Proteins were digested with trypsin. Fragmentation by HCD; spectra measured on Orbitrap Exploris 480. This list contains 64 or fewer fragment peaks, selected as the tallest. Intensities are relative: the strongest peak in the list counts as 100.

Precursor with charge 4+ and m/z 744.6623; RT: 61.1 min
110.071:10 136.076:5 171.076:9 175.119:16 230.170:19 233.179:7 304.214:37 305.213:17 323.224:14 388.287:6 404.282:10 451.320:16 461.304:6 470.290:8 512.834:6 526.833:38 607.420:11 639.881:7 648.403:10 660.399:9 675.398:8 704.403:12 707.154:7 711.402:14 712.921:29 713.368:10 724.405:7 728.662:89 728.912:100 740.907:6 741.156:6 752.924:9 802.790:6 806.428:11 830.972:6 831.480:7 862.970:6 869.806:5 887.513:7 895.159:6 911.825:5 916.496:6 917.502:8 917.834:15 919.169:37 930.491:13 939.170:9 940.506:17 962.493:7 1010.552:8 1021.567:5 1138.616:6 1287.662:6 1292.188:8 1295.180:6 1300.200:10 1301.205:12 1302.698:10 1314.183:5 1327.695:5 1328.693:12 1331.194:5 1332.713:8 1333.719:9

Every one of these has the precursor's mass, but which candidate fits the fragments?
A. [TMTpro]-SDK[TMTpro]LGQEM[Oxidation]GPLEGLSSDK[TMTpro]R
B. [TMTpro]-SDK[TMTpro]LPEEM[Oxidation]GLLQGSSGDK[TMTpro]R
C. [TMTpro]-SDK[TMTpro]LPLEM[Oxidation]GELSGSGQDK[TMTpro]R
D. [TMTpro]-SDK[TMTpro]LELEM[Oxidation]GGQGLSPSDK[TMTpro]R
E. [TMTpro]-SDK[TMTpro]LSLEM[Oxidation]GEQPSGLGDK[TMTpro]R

Pick B, [TMTpro]-SDK[TMTpro]LPEEM[Oxidation]GLLQGSSGDK[TMTpro]R. The number of matched b and y ions is 6 for A, 13 for B, 8 for C, 6 for D and 7 for E.

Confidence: 0.99
Ion assignments: 728.912 precursor-CH4SO^4+ 13C | 728.662 precursor-CH4SO^4+ | 526.833 b4^2+ | 304.214 y2^2+ | 305.213 cleaved tag | 175.119 y1 | 711.402 y11^2+ | 930.491 y15-CH4SO^2+ | 704.403 b7^2+ | 607.420 y2 | 806.428 b9^2+ | 1010.552 y7 | 470.290 b3^2+ | 639.881 b6^2+ | 962.493 y15^2+ | 1138.616 y8 | 862.970 b10^2+